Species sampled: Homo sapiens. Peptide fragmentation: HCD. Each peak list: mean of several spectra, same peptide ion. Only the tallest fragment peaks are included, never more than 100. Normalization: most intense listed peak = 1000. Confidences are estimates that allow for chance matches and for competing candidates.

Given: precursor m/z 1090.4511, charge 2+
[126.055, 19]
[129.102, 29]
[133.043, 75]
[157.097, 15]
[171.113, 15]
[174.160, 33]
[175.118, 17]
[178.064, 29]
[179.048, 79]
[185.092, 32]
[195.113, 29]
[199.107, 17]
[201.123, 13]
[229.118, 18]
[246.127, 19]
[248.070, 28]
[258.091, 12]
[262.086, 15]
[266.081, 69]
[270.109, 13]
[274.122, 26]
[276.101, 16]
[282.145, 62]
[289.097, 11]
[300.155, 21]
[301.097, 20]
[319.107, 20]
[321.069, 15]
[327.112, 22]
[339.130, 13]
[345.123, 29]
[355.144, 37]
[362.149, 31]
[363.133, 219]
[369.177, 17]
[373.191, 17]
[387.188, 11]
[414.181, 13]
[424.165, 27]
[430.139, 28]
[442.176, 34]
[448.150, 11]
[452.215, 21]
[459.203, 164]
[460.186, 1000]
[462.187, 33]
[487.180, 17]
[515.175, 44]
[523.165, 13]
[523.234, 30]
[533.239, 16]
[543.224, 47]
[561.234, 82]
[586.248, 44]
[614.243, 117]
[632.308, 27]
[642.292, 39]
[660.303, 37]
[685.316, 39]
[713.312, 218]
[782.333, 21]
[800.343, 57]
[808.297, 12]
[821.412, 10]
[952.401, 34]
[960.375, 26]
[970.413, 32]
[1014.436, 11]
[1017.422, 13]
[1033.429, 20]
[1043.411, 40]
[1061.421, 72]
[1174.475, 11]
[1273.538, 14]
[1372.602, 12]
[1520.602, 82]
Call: VEGTC[Carbamidomethyl]LPPC[Carbamidomethyl]C[Carbamidomethyl]VVSC[Carbamidomethyl]TPPSC[Carbamidomethyl] (99%)
Mods: carbamidomethylation on C5, carbamidomethylation on C9, carbamidomethylation on C10, carbamidomethylation on C14 and carbamidomethylation on C19; Bond coverage: 12 of 18; Taxon: Homo sapiens; Residues whose order the peaks leave open: V1-E2, G3-T4, C5-L6, P7-C9, S13-C14
Identified fragments: 179.05 = y1, 266.08 = y2, 363.13 = y3, 460.19 = y4, 561.23 = y5, 808.30 = y7, 1520.60 = y13, 229.12 = b2, 387.19 = b4, 660.30 = b6, 1014.44 = b9, 1174.48 = b10, 1273.54 = b11, 1372.60 = b12, 248.07 = y2-H2O, 345.12 = y3-H2O, 442.18 = y4-H2O, 543.22 = y5-H2O, 369.18 = b4-H2O, 642.29 = b6-H2O, 201.12 = a2, 632.31 = a6, 157.10 = int. PS-CO, 171.11 = int. TP-CO, 185.09 = int. PS, 195.11 = int. PP, 199.11 = int. TP, 246.13 = int. C[Carbamidomethyl]L-CO, 258.09 = int. PC[Carbamidomethyl], 262.09 = int. TC[Carbamidomethyl], 274.12 = int. C[Carbamidomethyl]L, 282.15 = int. PPS, 301.10 = int. GTC[Carbamidomethyl]-H2O, 319.11 = int. GTC[Carbamidomethyl], 321.07 = int. C[Carbamidomethyl]C[Carbamidomethyl], 355.14 = int. PPC[Carbamidomethyl], 448.15 = int. EGTC[Carbamidomethyl], 515.18 = int. PPC[Carbamidomethyl]C[Carbamidomethyl], 614.24 = int. PPC[Carbamidomethyl]C[Carbamidomethyl]V, 713.31 = int. PPC[Carbamidomethyl]C[Carbamidomethyl]VV, 133.04 = imm(C(cam))